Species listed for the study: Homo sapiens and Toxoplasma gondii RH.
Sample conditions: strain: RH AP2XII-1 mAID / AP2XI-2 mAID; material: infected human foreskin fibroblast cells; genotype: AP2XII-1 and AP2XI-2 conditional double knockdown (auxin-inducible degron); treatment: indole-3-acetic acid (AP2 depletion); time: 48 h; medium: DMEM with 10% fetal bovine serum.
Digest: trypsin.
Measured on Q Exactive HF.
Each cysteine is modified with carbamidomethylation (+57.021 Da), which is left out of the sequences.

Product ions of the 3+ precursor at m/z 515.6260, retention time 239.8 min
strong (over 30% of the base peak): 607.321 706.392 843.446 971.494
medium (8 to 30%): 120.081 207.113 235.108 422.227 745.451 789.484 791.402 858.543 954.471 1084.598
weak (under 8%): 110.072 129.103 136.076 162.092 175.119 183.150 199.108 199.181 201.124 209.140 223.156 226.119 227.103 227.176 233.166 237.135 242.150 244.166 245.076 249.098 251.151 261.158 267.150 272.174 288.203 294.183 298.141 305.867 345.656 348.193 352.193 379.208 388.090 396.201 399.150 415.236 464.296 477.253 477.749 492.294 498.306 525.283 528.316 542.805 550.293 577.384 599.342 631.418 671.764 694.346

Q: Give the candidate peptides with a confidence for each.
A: SFLLLQHVGEVFR 99%

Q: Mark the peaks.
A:
Imm-H 110.07
Imm-F 120.08
y1 175.12
internal LL-CO 199.18
a2 207.11
internal HV-CO 209.14
internal LL 227.18
internal FL-CO 233.17
b2 235.11
internal HV 237.14
internal LQ 242.15
internal FL 261.16
b3 348.19
internal LQH 379.21
y7²⁺ 422.23
y8-H2O²⁺ 477.25
y8-NH3²⁺ 477.75
internal LLQH 492.29
y9²⁺ 542.81
y4 550.29
y10²⁺ 599.34
y5 607.32
y6 706.39
y7 843.45
y8-NH3 954.47
y8 971.49
y9 1084.60